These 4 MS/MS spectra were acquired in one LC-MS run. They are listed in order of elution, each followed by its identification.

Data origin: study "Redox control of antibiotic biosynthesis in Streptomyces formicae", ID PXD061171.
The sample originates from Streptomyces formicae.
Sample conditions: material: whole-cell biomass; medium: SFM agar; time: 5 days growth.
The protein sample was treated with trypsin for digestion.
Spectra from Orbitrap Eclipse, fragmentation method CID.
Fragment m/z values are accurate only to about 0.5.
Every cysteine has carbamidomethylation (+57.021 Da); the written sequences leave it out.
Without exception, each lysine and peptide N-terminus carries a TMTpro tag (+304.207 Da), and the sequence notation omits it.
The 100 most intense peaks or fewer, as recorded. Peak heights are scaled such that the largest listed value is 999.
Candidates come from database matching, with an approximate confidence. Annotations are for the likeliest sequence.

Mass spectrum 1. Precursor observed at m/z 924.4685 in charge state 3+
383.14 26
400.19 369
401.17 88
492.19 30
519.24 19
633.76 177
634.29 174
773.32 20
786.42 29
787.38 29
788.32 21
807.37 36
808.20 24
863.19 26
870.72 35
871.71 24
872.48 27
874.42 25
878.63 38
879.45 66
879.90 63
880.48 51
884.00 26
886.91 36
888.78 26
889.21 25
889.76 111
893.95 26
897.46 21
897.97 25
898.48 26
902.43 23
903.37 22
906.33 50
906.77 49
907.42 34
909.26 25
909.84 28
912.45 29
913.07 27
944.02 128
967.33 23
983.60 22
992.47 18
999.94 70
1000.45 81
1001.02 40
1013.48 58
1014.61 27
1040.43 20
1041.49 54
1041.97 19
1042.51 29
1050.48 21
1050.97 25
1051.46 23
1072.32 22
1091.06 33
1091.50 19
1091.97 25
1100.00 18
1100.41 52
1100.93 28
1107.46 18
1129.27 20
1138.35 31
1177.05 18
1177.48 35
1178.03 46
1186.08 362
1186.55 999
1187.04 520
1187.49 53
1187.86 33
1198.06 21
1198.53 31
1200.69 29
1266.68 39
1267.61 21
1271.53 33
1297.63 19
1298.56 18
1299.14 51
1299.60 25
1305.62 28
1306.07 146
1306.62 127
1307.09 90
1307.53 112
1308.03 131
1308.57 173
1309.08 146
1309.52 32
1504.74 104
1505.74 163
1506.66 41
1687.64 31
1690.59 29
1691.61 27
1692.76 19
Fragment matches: 383.14 = y3-17; 400.19 = y3; 401.17 = y3 isotope; 633.76 = b9^2; 786.42 = b12^2; 879.45 = b13^2; 983.60 = b6; 1000.45 = b15^2; 1013.48 = y9; 1014.61 = y9 isotope; 1050.48 = b16^2; 1186.55 = b19^2; 1198.06 = y21^2; 1266.68 = b9; 1267.61 = b9 isotope; 1504.74 = y13
Best candidate: ASYNSRPADSAFWQITVGDPQR isolated at M+1
ID confidence: fairly confident, 90%
Other candidates: ASYNSRPADSAFWQ(+0.98)ITVGDPQR - doubtful, 5%
Modifications: only the fixed ones; Calculated monoisotopic mass: 2769.3795 Da; Residues the ladder does not order: S2-R6, P7-D9, S10-F12, Q14-I15, V17-D19, P20-R22

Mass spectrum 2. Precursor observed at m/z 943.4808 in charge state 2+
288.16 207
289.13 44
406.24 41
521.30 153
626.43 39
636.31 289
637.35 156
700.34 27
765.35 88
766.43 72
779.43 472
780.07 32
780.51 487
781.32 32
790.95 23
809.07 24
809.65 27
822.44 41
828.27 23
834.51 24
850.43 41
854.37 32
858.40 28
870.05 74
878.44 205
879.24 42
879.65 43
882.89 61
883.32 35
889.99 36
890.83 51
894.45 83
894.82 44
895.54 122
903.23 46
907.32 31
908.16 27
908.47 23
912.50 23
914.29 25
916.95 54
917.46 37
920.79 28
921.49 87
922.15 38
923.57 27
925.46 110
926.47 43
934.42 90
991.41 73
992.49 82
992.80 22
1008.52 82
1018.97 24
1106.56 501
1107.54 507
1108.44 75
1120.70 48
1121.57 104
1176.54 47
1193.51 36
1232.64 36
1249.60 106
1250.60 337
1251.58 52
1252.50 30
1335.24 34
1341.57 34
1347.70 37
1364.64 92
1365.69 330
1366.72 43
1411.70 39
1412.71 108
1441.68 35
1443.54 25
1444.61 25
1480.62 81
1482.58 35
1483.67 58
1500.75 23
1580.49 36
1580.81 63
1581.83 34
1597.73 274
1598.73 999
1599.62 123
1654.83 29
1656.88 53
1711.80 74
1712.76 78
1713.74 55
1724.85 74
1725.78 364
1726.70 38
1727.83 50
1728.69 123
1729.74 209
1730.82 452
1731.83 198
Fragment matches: 288.16 = y2; 406.24 = b1; 521.30 = b2; 636.31 = b3; 637.35 = b3 isotope; 765.35 = b4; 779.43 = y7; 850.43 = a5; 878.44 = b5; 894.45 = y8; 991.41 = b6; 1106.56 = b7; 1120.70 = y10; 1193.51 = b8; 1232.64 = y11-17; 1249.60 = y11; 1347.70 = y12-17; 1364.64 = y12; 1411.70 = b10; 1482.58 = b11; 1597.73 = b12
Best candidate: TDDELIDSFAADLR isolated at M+1
ID confidence: confident, 99%
Modifications: only the fixed ones; Calculated monoisotopic mass: 1883.9437 Da; Residues the ladder does not order: F9-A10, L13-R14

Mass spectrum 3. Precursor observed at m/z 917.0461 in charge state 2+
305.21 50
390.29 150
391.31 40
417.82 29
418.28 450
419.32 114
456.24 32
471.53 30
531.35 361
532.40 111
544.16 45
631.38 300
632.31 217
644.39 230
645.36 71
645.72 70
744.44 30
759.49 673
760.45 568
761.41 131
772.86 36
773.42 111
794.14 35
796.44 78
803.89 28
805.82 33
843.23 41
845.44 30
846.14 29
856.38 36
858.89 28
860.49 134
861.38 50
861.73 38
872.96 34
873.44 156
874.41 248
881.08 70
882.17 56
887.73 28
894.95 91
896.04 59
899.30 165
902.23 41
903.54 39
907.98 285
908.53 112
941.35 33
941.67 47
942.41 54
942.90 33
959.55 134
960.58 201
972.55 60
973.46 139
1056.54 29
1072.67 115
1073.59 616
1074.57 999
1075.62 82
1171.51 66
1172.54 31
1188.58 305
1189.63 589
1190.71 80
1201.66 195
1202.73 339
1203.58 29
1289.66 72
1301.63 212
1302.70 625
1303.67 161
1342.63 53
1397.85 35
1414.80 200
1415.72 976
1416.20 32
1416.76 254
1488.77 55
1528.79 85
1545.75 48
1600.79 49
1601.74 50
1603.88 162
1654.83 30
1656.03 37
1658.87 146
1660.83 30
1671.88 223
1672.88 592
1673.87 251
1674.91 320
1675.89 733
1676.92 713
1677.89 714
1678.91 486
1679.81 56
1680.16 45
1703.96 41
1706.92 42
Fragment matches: 390.29 = a1; 418.28 = b1; 419.32 = b1 isotope; 456.24 = y4-17; 531.35 = b2; 532.40 = b2 isotope; 544.16 = y5; 631.38 = y6; 644.39 = b3; 645.36 = b3 isotope; 759.49 = b4; 856.38 = y8-17; 860.49 = b5; 861.38 = b5 isotope; 873.44 = y8; 941.67 = b6-18; 959.55 = b6; 972.55 = y9; 1056.54 = y10-17; 1072.67 = b7; 1073.59 = y10; 1171.51 = y11-17; 1172.54 = y11-17 isotope; 1188.58 = y11; 1201.66 = b8; 1301.63 = y12; 1397.85 = y13-17; 1414.80 = y13
Best candidate: LLLDTVLESAQGLR isolated at M+1
ID confidence: fairly confident, 95%
Modifications: only the fixed ones; Calculated monoisotopic mass: 1831.0740 Da; Residues the ladder does not order: A10-R14

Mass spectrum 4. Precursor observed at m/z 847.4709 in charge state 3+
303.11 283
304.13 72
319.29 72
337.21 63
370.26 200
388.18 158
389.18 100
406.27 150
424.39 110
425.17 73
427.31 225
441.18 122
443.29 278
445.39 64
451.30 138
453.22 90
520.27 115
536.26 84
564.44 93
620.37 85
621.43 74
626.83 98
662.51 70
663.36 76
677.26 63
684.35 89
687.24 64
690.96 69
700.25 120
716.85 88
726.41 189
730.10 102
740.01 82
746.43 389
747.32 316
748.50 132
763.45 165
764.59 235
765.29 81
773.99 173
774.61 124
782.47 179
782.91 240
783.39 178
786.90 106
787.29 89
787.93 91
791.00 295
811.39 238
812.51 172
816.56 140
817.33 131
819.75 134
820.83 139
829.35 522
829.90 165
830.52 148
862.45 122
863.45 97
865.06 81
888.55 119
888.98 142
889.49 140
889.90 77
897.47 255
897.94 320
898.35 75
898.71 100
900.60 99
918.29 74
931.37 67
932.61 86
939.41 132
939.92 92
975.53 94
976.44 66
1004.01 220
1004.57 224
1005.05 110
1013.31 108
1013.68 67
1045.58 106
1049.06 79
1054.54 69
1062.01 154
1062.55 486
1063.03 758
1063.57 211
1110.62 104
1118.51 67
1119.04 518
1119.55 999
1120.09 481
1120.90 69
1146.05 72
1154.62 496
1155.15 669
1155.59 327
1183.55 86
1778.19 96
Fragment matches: 303.11 = y3; 520.27 = b3; 662.51 = y6; 716.85 = b13-18^2; 746.43 = b5; 763.45 = y7; 782.91 = b14^2; 862.45 = y8; 897.47 = y18^2; 900.60 = b7; 939.41 = b17^2; 975.53 = y9; 976.44 = y9 isotope; 1054.54 = b9; 1062.55 = b19^2; 1119.04 = b20^2; 1154.62 = b21^2
Best candidate: GGTPEPGPGPDLALLVTM(+15.99)VLAGR isolated at M+2
ID confidence: fairly confident, 90%
Modifications: oxidation on M18; Calculated monoisotopic mass: 2537.3848 Da; Residues the ladder does not order: G1-T3, P4-E5, P6-G7, P8-G9, P10-L14, M18-V19, G22-R23